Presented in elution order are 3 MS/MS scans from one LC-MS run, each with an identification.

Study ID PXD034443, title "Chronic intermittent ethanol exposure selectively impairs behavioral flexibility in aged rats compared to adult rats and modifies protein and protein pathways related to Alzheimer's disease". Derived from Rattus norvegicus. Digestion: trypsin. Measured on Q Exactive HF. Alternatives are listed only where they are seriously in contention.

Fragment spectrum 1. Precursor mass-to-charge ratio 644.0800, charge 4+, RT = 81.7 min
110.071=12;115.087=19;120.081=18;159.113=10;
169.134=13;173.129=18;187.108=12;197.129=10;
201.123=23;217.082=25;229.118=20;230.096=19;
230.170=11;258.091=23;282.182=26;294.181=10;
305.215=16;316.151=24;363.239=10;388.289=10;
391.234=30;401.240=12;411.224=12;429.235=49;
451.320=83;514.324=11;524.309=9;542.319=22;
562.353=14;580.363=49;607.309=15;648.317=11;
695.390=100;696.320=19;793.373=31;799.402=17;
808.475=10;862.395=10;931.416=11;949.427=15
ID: LSVEIPC[+57.0215]PPPVSEADSSIDEK[+304.2071], probability 0.90
Fragment annotation:
110.071=12 "?";115.087=19 "?";120.081=18 "?";159.113=10 "int(SV-CO)";
169.134=13 "int(PV-CO)";173.129=18 "a2";187.108=12 "int(SV)";197.129=10 "int(PV)";
201.123=23 "b2";217.082=25 "int(SE)";229.118=20 "int(VE)";230.096=19 "int(PC[+57.0215]-CO)";
230.170=11 "?";258.091=23 "int(PC[+57.0215])";282.182=26 "b3-H2O";294.181=10 "int(PPV)";
305.215=16 "cleaved tag";316.151=24 "int(SVE)";363.239=10 "?";388.289=10 "?";
391.234=30 "int(PPPV)";401.240=12 "a4";411.224=12 "b4-H2O";429.235=49 "b4";
451.320=83 "y1";514.324=11 "a5";524.309=9 "b5-H2O";542.319=22 "b5";
562.353=14 "y2-H2O";580.363=49 "y2";607.309=15 "int(PPPVSE)";648.317=11 "int(PC[+57.0215]PPPV)";
695.390=100 "y3";696.320=19 "?";793.373=31 "?";799.402=17 "b7";
808.475=10 "y4";862.395=10 "?";931.416=11 "?";949.427=15 "?"

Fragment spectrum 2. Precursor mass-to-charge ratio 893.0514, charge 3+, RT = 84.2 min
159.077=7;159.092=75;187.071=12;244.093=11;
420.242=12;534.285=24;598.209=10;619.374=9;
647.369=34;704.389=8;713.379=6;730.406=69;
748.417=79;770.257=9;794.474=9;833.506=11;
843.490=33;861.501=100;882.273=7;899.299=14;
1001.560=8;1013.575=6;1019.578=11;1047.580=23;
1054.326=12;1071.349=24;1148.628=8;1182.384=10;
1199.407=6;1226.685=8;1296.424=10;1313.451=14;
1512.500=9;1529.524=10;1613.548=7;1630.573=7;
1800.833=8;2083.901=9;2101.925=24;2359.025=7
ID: [+304.2071]-DNLTLWTSENQGDEGDAGEGEN with a sodium ion in place of a proton (+21.982 Da); the site is not settled, probability 0.90
Fragment annotation:
159.077=7 "int(EG-CO)";159.092=75 "imm(W)";187.071=12 "int(EG)";244.093=11 "y2-H2O";
420.242=12 "b1";534.285=24 "b2";598.209=10 "?";619.374=9 "a3";
647.369=34 "b3";704.389=8 "?";713.379=6 "?";730.406=69 "b4-H2O";
748.417=79 "b4";770.257=9 "?";794.474=9 "?";833.506=11 "a5";
843.490=33 "b5-H2O";861.501=100 "b5";882.273=7 "?";899.299=14 "?";
1001.560=8 "?";1013.575=6 "?";1019.578=11 "a6";1047.580=23 "b6";
1054.326=12 "y11-NH3";1071.349=24 "y11";1148.628=8 "b7";1182.384=10 "y12-NH3";
1199.407=6 "y12";1226.685=8 "?";1296.424=10 "y13-NH3";1313.451=14 "y13";
1512.500=9 "y15-NH3";1529.524=10 "y15";1613.548=7 "y16-NH3";1630.573=7 "y16";
1800.833=8 "b13";2083.901=9 "b16-H2O";2101.925=24 "b16";2359.025=7 "b19"

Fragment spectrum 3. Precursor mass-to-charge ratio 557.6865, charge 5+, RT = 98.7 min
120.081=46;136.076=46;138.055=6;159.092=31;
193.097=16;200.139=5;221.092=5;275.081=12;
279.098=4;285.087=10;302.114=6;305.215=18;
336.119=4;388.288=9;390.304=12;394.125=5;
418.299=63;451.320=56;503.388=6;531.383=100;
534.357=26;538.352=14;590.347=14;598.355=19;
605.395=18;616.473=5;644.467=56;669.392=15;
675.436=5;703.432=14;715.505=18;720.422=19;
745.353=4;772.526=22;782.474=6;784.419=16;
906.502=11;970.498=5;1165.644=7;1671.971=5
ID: [+304.2071]-LLLAGYDDFNC[+57.0215]NIWDAM[+15.9949]K[+304.2071] selected as M+1, probability 0.98
Fragment annotation:
120.081=46 "imm(F)";136.076=46 "imm(Y)";138.055=6 "?";159.092=31 "imm(W)";
193.097=16 "int(GY-CO)";200.139=5 "?";221.092=5 "int(GY)";275.081=12 "int(NC[+57.0215])";
279.098=4 "int(YD)";285.087=10 "?";302.114=6 "int(WD)";305.215=18 "cleaved tag";
336.119=4 "int(GYD)";388.288=9 "?";390.304=12 "a1";394.125=5 "int(YDD)";
418.299=63 "b1";451.320=56 "y1";503.388=6 "a2";531.383=100 "b2";
534.357=26 "y2-CH4SO";538.352=14 "?";590.347=14 "?";598.355=19 "y2";
605.395=18 "y3-CH4SO";616.473=5 "a3";644.467=56 "b3";669.392=15 "y3";
675.436=5 "?";703.432=14 "?";715.505=18 "b4";720.422=19 "y4-CH4SO";
745.353=4 "?";772.526=22 "b5";782.474=6 "?";784.419=16 "y4";
906.502=11 "y5-CH4SO";970.498=5 "y5";1165.644=7 "b8";1671.971=5 "?"